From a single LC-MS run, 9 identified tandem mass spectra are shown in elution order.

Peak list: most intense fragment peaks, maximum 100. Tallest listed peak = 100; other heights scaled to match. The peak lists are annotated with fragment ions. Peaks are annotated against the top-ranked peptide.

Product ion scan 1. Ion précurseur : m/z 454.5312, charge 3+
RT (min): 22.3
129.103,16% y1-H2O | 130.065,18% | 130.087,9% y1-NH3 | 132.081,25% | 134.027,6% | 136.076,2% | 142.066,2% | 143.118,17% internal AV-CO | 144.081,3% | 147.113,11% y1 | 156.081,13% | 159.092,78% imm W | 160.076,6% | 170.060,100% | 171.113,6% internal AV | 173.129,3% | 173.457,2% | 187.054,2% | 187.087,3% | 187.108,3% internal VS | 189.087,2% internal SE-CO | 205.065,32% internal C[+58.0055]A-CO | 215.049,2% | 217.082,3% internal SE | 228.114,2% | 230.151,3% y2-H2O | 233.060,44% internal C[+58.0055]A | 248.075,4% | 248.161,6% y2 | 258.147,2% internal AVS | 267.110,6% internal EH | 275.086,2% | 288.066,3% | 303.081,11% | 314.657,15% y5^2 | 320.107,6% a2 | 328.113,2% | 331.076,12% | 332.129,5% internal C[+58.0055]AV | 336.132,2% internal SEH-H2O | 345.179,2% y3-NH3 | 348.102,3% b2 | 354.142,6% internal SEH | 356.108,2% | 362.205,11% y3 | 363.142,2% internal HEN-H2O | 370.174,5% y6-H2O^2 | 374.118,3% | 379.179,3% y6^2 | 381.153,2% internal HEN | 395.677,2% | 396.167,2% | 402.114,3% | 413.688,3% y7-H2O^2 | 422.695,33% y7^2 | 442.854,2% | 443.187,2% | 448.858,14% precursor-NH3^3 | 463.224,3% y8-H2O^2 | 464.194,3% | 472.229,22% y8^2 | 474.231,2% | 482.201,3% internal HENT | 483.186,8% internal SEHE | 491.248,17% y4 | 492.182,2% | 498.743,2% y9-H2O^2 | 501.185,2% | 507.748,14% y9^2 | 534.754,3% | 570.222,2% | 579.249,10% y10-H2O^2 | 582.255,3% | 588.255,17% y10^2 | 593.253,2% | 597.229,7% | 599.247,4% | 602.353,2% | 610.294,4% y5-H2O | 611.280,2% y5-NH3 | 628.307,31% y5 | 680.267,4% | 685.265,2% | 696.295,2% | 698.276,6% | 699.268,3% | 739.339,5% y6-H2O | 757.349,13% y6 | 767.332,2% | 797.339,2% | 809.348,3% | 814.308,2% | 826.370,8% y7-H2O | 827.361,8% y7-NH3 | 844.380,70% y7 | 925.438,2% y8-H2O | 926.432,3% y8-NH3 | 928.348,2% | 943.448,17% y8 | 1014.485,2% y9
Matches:
* WC[+58.0055]AVSEHENTK (90%)

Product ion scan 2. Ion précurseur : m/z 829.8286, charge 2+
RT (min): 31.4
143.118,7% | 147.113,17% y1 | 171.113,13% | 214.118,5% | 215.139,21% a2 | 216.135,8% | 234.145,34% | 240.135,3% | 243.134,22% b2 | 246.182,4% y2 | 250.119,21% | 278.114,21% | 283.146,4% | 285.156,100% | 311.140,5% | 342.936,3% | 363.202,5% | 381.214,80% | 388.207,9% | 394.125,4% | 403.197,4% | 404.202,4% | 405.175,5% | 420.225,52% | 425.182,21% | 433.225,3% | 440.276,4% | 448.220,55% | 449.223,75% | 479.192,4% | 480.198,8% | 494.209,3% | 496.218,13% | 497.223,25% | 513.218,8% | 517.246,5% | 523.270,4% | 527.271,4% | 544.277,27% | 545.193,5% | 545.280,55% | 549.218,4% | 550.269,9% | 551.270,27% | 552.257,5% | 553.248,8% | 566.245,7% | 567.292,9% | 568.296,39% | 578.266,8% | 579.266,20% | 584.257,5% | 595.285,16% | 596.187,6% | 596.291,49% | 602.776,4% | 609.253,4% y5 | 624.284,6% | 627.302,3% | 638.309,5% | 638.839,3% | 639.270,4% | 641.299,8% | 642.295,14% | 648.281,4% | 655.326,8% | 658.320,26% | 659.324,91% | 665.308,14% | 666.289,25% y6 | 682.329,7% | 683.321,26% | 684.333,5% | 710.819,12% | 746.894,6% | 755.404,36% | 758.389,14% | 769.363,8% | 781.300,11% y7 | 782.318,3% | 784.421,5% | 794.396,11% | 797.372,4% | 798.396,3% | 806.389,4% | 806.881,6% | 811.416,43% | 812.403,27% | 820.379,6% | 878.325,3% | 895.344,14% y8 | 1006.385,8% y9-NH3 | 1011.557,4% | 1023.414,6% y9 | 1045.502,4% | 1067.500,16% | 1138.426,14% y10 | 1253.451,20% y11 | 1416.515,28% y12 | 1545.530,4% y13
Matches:
* IEYDDQNDGSC[+58.0055]DVK (90%)

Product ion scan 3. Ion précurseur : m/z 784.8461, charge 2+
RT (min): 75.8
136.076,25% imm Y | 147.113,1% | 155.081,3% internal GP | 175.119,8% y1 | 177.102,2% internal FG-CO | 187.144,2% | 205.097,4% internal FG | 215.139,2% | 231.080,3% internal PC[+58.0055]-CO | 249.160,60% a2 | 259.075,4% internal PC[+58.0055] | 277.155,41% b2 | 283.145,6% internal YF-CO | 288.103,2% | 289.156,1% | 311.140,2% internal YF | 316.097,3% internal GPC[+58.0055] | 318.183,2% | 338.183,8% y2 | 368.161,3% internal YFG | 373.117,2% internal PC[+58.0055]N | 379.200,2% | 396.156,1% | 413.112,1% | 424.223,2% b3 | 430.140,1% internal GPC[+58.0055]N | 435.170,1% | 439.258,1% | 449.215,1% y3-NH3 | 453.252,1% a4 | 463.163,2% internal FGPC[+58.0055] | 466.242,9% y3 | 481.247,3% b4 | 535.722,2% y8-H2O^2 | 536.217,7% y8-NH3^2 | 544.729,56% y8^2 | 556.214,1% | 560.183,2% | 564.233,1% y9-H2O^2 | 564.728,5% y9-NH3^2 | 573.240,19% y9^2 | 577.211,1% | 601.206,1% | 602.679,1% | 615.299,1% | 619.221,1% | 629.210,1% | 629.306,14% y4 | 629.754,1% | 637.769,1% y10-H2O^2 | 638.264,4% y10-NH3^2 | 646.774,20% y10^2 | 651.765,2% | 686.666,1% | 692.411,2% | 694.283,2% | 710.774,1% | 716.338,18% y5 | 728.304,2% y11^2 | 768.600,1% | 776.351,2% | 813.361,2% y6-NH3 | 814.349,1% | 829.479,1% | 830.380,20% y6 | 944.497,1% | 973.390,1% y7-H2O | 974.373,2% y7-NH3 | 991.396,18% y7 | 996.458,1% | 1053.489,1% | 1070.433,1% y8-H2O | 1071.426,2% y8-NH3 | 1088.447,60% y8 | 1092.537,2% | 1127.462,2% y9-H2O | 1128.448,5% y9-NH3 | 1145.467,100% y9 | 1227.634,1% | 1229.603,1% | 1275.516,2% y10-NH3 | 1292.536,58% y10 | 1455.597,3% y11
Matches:
* LYFGPC[+58.0055]NSYQYR (90%)

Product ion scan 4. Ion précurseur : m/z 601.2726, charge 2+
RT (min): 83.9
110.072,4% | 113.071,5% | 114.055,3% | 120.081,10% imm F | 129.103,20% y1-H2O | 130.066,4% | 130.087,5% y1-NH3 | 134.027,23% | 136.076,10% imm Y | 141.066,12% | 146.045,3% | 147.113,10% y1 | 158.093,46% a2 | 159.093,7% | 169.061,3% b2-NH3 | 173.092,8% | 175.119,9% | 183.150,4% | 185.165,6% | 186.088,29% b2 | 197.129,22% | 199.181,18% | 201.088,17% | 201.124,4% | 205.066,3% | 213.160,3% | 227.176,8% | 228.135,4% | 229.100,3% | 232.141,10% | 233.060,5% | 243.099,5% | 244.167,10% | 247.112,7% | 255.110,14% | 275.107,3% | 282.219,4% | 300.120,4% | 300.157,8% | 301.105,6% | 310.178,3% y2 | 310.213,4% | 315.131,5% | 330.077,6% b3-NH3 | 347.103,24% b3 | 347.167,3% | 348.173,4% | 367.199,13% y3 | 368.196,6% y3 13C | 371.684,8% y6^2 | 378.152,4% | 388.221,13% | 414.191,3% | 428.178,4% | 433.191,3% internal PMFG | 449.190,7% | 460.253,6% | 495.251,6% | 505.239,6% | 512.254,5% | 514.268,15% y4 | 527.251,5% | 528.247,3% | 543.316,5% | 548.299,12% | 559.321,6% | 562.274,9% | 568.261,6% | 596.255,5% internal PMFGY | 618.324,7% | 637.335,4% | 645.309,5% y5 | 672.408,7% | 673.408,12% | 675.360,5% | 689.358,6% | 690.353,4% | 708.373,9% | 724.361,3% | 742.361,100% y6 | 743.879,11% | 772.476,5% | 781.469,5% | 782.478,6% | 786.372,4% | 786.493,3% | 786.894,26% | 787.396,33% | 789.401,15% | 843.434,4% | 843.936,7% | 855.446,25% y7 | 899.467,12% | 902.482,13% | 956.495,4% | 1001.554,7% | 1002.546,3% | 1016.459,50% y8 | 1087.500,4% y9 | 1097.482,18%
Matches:
* NAC[+58.0055]LPMFGYK (90%)

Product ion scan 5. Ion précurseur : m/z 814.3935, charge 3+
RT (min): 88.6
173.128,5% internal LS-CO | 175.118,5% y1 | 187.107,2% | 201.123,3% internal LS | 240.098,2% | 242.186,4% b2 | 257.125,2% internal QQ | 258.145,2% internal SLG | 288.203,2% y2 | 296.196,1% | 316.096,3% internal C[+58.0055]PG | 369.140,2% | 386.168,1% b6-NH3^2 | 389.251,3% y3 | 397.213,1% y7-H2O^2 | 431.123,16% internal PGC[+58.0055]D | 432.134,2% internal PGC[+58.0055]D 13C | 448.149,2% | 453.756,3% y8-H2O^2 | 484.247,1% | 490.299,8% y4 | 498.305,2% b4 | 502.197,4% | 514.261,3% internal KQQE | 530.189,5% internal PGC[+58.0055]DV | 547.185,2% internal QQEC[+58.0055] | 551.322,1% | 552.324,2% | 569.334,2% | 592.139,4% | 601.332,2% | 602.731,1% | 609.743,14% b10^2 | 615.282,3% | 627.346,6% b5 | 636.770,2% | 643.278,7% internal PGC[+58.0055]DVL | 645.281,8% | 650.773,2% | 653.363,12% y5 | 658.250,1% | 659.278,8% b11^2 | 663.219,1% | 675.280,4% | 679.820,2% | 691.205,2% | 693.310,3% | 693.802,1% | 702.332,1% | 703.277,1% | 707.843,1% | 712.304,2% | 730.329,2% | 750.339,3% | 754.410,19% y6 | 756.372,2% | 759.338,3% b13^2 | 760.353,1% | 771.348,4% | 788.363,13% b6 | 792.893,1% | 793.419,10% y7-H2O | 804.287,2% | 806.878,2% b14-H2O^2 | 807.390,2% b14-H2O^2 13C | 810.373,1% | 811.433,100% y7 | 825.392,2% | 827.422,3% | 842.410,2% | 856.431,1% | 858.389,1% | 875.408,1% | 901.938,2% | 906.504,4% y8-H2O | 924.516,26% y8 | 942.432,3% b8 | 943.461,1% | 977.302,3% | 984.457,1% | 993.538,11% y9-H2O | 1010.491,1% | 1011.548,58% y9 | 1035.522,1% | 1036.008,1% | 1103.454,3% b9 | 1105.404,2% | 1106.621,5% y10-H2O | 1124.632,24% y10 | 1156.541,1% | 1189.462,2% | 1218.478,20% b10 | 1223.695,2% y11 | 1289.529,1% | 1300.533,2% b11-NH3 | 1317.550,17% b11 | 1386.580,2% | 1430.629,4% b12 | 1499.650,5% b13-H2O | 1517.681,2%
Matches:
* LKQQEC[+58.0055]PGC[+58.0055]DVLSLGTYTTIR (90%)

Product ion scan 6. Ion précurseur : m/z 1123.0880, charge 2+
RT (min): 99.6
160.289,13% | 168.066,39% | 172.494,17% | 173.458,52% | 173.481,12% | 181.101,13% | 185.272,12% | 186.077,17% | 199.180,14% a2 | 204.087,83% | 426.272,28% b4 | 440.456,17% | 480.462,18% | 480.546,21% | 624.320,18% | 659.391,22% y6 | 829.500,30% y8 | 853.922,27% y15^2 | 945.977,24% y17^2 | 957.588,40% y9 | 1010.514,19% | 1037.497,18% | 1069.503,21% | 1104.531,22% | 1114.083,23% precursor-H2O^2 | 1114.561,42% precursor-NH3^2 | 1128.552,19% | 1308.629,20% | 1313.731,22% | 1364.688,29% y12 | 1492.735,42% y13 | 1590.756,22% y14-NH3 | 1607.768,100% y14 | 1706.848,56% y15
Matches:
* LLQAIVDQC[+58.0055]MDKGIALTQAR (90%)

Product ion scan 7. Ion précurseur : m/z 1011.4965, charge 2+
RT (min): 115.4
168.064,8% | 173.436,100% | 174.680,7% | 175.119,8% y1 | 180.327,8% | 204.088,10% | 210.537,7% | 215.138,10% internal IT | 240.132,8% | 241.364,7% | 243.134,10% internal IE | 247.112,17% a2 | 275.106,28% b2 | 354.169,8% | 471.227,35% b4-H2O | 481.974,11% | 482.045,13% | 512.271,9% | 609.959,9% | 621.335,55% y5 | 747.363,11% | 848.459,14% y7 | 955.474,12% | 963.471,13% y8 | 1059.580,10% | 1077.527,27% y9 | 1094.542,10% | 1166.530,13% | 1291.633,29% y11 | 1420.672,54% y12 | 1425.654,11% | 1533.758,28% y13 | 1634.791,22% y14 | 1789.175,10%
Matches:
* C[+58.0055]IITIEDVNDNLPTFTR (90%)

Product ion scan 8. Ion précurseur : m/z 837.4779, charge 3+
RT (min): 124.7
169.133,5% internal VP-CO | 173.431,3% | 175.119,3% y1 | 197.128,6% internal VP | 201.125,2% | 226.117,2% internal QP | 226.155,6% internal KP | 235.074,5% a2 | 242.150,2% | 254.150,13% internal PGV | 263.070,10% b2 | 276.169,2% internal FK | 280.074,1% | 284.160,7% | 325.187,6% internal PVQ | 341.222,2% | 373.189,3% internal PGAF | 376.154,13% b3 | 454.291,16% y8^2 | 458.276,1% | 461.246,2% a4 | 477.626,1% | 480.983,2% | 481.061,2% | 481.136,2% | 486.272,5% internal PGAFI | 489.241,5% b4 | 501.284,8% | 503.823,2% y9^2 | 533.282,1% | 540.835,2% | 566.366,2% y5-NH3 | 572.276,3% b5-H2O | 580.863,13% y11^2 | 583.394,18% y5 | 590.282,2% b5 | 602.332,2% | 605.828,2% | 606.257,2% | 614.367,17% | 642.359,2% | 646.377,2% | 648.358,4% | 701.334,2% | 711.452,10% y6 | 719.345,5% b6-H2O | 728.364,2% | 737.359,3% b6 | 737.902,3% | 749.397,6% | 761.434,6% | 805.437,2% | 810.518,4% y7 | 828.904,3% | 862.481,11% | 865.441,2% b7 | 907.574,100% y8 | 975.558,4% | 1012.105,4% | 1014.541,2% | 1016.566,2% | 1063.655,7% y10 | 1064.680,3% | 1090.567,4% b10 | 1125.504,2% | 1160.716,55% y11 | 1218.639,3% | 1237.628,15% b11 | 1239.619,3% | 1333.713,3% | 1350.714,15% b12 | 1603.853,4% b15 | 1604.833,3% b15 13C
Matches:
* TC[+58.0055]LITFKPGAFIPGVPVQPVVLR (90%)

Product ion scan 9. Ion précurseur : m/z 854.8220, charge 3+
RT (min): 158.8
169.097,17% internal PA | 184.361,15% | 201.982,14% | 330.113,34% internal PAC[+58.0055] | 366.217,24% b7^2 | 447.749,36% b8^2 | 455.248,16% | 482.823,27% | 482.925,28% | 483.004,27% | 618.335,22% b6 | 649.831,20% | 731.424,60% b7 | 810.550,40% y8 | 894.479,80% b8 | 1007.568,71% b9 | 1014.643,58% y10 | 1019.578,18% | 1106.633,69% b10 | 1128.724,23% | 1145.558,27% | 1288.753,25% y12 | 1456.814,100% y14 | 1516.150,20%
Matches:
* HAQPALLYLVPAC[+58.0055]IGFPVLVALAK (90%)

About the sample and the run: organism=Mus musculus. Protein cleavage by trypsin. MS instrument: Orbitrap Fusion.